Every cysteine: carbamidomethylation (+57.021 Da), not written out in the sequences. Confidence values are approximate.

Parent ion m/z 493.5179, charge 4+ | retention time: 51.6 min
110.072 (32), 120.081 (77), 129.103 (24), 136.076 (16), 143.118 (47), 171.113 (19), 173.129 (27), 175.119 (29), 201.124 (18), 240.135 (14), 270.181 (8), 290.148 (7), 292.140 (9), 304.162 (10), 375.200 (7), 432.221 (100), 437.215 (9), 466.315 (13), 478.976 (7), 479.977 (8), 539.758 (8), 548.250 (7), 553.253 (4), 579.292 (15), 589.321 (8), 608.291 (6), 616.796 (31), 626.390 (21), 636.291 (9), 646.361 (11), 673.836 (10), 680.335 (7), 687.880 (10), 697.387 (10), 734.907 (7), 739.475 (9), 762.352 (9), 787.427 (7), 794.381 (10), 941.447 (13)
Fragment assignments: 175.12 = y1 +R; 304.16 = y2 +E; 375.20 = y3 +A; 432.22 = y4 +G; 579.29 = y5 +F; 290.15 = y5^2; 680.34 = y6 +T; 794.38 = y7 +N; 941.45 = y8 +F; 539.76 = y9^2 +H; 616.80 = y11^2 +PG; 171.11 = b2 +GL; 270.18 = b3 +V; 626.39 = b6 +EKV; 739.48 = b7 +L; 646.36 = b12^2; 687.88 = b13-18^2; 143.12 = a2; 292.14 = int(PGH); 553.25 = int(PGHFN); 110.07 = Imm-H; 120.08 = Imm-F
Suggested sequence: GLVEKVLPGHFNTFGAER (secure)
Modified residues: none
Precursor mass error: +2.6 ppm
Backbone bonds with an ion: 13 of 17
Source protein: Acyl-coenzyme A thioesterase MBLAC2 (MBLAC2, Q68D91)
Residues: 222-239
Precursor neutral mass: 1970.042 Da

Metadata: The material is from Homo sapiens. The proteins had been digested by trypsin. Fragmentation = HCD.